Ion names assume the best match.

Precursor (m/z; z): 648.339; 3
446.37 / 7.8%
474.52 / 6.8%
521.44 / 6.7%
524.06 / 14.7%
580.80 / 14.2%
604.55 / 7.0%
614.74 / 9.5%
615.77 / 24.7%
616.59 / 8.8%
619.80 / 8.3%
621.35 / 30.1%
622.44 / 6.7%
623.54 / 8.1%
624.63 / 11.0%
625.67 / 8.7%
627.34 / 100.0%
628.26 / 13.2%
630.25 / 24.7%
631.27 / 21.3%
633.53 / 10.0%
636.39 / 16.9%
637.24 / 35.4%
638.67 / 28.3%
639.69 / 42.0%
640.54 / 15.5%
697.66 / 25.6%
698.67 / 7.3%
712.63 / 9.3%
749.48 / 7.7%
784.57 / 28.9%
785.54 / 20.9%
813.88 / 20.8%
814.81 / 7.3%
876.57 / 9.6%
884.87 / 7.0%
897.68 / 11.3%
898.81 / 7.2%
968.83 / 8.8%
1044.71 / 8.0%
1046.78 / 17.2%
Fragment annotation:
446.37  y4
640.54  y6
697.66  y7
784.57  y8
897.68  y9
968.83  y10
712.63  y14^2
813.88  y16^2
876.57  b8
1046.78  b10
524.06  b10^2
749.48  b15^2
639.69  y13-18^2
580.80  b11^2 or y17^3
698.67  y7 13C
ID: M[Oxidation]GLSDKDIVALSGGHTIGR
Probability correct: 99%
Molecular formula: C81H139N25O28S; Theoretical neutral mass: 1941.9942 Da; Matched intensity: 36%; Backbone bonds with an ion: 9 of 18; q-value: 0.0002

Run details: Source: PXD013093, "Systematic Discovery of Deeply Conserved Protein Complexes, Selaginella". The analysed material came from Selaginella moellendorffii. Sample details: run type: fraction series; material: green tissue; extract: native protein extract, size exclusion chromatography; fraction: SEC fraction 05. The peptides come from proteins digested with trypsin. Acquisition instrument: Orbitrap Fusion Lumos. Low-resolution MS/MS; allow 0.5 m/z on fragment masses.